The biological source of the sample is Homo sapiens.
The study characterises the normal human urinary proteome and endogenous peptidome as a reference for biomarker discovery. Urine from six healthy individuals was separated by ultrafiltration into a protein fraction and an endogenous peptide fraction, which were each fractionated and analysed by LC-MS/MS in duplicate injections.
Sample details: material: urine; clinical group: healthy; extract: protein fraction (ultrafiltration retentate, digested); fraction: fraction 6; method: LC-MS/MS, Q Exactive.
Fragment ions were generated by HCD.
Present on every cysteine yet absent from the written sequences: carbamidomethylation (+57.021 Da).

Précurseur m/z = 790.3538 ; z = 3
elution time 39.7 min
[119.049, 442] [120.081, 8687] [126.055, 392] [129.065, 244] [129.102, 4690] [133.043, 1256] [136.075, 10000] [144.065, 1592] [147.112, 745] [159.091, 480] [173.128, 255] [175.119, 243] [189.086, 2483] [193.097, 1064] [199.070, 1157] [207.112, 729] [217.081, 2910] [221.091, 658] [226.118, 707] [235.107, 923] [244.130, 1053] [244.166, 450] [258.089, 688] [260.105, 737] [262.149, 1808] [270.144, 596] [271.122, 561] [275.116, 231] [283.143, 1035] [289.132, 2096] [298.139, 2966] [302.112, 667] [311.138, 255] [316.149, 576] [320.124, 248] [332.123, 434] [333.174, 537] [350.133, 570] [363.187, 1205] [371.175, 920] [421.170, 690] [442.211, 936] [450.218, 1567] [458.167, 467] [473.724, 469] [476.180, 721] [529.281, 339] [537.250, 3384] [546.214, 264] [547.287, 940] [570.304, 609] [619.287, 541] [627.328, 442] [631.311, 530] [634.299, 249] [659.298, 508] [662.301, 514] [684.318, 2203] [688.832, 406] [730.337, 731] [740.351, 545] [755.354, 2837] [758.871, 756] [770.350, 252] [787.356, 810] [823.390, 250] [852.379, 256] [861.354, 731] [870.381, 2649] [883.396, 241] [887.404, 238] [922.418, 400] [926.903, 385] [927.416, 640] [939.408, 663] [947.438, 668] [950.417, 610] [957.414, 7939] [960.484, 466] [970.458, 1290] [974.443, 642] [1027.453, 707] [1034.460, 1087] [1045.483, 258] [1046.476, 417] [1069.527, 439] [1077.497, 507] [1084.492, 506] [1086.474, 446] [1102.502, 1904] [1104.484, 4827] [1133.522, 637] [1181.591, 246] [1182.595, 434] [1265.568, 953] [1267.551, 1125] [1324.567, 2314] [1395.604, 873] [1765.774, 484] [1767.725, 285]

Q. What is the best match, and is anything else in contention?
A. DTVCKPCLAGYFSDAFSSTDK
Est. probability: 99%
Lower-ranked matches: none

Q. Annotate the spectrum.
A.
136.075	immonium Y
120.081	immonium F
957.414	y9
1104.484	y10
129.102	y1-H2O
537.250	y5
298.139	b3-H2O
217.081	b2
755.354	y7
870.381	y8
189.086	a2
1324.567	y12
684.318	y6
289.132	internal-CK
1102.502	b10
450.218	y4
133.043	immonium C(cam)
363.187	y3
199.070	b2-H2O
1267.551	y11
193.097	internal-GY-CO
244.130	y2-H2O
283.143	internal-YF-CO
1265.568	b11
442.211	internal-PCLA
235.107	internal-FS
371.175	internal-PCL
1395.604	y13
147.112	y1
260.105	internal-VC
861.354	b7
207.112	internal-FS-CO
476.180	b4
1027.453	y18²⁺
421.170	internal-FSDA
258.089	internal-PC
947.438	y17²⁺
939.408	y9-H2O
221.091	internal-GY
974.443	b8
316.149	b3
350.133	internal-FSD
1084.492	b10-H2O
1765.774	y16
458.167	b4-H2O
1086.474	y10-H2O
332.123	internal-FSD-H2O
546.214	internal-CKPC
1045.483	b9
852.379	y8-H2O
311.138	internal-YF
129.065	internal-AG
883.396	y16²⁺
Probably mixed in: GFDKVFM[Oxidation]YLSDSR, 2+, precursor 790.87. Ions: y1 175.119, y2 262.149, b3 320.124, b5 547.287, y8 1034.460, y9 1133.522